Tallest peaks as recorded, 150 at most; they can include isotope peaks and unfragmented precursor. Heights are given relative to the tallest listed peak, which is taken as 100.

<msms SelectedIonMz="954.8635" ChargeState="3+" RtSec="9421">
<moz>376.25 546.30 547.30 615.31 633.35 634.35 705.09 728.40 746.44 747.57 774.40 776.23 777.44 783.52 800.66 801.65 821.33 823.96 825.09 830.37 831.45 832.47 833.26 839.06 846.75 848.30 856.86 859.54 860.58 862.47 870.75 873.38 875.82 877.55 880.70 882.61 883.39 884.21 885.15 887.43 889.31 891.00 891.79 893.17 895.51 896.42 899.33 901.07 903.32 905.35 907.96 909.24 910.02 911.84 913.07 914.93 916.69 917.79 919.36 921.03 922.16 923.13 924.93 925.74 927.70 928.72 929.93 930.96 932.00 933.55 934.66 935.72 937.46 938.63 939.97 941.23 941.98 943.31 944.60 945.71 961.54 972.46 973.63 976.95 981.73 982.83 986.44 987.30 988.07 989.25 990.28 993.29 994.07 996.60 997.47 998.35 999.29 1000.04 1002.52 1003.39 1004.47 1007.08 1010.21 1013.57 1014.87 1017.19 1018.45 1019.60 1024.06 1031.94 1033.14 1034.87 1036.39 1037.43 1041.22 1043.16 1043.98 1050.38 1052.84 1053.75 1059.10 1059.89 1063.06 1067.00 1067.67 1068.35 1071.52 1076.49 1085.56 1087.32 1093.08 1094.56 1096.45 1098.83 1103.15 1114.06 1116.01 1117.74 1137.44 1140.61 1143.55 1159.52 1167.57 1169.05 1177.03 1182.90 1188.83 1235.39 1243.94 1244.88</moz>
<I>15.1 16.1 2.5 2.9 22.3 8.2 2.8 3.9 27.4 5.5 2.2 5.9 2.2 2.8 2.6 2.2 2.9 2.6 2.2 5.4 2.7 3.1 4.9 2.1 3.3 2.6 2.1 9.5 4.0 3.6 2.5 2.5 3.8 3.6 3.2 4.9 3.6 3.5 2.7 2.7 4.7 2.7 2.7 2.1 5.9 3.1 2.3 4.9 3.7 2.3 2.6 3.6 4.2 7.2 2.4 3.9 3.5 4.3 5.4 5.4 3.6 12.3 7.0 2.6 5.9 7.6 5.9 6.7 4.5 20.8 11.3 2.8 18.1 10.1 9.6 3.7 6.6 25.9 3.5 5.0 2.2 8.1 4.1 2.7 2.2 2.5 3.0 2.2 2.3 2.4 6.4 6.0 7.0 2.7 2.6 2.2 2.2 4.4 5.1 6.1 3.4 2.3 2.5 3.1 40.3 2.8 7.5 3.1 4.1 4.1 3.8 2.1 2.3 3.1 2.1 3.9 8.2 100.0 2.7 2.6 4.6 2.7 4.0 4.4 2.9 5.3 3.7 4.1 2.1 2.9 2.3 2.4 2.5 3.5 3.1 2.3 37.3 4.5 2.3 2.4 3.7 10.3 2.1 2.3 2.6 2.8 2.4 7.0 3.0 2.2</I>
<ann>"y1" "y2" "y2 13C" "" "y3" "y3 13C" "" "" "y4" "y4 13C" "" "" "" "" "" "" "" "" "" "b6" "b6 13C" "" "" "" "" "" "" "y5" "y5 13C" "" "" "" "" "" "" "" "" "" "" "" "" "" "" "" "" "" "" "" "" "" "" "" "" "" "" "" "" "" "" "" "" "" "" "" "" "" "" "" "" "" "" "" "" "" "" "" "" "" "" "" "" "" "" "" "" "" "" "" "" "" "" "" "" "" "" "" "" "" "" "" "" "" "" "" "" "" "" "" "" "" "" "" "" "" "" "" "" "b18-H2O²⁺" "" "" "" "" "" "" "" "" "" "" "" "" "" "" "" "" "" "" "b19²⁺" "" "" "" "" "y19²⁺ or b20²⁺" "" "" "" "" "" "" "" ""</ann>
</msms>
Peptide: (+229.16)-EVSDGIIAPGYEEEALTILSK(+42.01)K(+229.16) (prob. 90%)
Molecular formula: C123[13C]8H214N26[15N]2O42
Calculated mass: 2861.5680 Da
Precursor mass error: +0.3 ppm
Explained intensity: 30%
Bonds covered: 6 of 21
Protein: Bifunctional purine biosynthesis protein ATIC (ATIC, P31939)
Protein positions: 336-357
Protein's organism: Homo sapiens
Neutral mass: 2861.569 Da

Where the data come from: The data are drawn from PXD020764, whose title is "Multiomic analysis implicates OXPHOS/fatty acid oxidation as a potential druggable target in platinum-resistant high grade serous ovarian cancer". Source species: Homo sapiens. Sample conditions: material: cells; health: high grade serous ovarian cancer; extract: acetyl-lysine peptide enrichment (acetylome); multiplexed conditions: cell line pairs (platinum-sensitive and resistant), carboplatin 8 h, 24 h or vehicle, plus bridge channel. Digestion of the proteins employed trypsin. Measured on Orbitrap Fusion (CID). The fragment scans are low resolution (about ±0.5 m/z).